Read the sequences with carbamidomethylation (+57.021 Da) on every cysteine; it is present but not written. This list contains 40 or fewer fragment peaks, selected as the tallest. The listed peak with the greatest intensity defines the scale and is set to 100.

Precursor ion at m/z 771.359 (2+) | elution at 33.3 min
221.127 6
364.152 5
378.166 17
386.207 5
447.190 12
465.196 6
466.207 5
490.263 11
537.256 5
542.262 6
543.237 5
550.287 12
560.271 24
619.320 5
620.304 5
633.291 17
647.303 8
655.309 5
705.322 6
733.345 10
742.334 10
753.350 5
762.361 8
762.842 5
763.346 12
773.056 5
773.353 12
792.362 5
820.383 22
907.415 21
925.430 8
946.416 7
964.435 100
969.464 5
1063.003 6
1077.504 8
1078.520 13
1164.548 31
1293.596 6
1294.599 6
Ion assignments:
  490.26 y4
  733.35 y6
  820.38 y7
  907.42 y8
  964.44 y9
  1164.55 y11
  1293.60 y12
  647.30 y12^2
  378.17 b3
  465.20 b4
  386.21 y3-NH3
  946.42 y9-H2O
  447.19 b4-H2O
  560.27 b5-H2O
  221.13 a2
  762.36 parent-H2O^2
  762.84 parent-NH3^2
  364.15 int. FES
  1294.60 y12+i
Match: TFESLGSSNESVER
P(correct): 99%
Mods: none
Molecular formula: C63H100N18O27
Intensity explained: 66%
Bonds covered: 8 of 13
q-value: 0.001
Observed mass: 1540.703 Da
Termini: one end was not made by the enzyme
Residues the ladder does not order: T1-F2, N9-E10, S11-R14

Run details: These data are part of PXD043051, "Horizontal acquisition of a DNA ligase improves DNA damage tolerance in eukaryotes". organism=Adineta vaga. Conditions of this sample: material: whole animal soluble protein extract. The enzyme used for digestion was trypsin. Which instrument? timsTOF Pro.